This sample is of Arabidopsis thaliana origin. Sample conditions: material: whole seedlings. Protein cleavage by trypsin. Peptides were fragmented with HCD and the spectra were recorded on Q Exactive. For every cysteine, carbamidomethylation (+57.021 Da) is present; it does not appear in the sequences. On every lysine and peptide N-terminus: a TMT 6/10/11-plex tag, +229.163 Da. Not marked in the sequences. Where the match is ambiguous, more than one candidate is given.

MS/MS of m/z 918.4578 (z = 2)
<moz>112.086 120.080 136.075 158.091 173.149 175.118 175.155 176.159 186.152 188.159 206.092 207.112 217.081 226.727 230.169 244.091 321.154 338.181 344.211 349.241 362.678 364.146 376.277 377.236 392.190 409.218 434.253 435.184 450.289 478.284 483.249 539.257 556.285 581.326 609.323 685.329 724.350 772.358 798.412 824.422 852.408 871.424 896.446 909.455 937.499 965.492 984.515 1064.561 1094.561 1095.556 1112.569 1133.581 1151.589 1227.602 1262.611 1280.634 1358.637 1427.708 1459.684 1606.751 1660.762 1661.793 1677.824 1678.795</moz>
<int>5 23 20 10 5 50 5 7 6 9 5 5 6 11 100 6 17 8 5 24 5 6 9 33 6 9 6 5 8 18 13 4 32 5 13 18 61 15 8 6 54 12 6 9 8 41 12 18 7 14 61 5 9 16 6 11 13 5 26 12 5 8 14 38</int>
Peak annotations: 230.169 tag ion, 724.350 b4, 1112.569 y9, 852.408 b5, 175.118 y1, 965.492 b6, 377.236 b1, 556.285 y4, 1459.684 y12, 349.241 a1, 120.080 imm F, 136.075 imm Y, 478.284 b2, 685.329 y5, 1064.561 b7, 321.154 y2-NH3, 1227.602 y10, 772.358 y6, 609.323 b3, 1358.637 y11, 984.515 y8, 871.424 y7, 1280.634 b9, 158.091 y1-NH3, 1151.589 b8, 909.455 parent-H2O++, 409.218 y3, 338.181 y2, 450.289 a2, 1661.793 b12, 937.499 a6, 1094.561 y9-H2O, 392.190 y3-NH3, 824.422 a5, 364.146 SEF internal, 244.091 DQ internal, 217.081 SE internal, 1427.708 b10, 435.184 SEFA internal, 1133.581 b8-H2O, 112.086 imm R-NH3, 581.326 a3, 539.257 y4-NH3
Best match: FTMDQLVSEFAYR
Confidence: 0.99
Mods: only the fixed ones
Molecular formula: C81[13C]4H127N18[15N]O24S
Mass error: -6.3 ppm
Matched intensity: 81%
Residues whose order the peaks leave open: none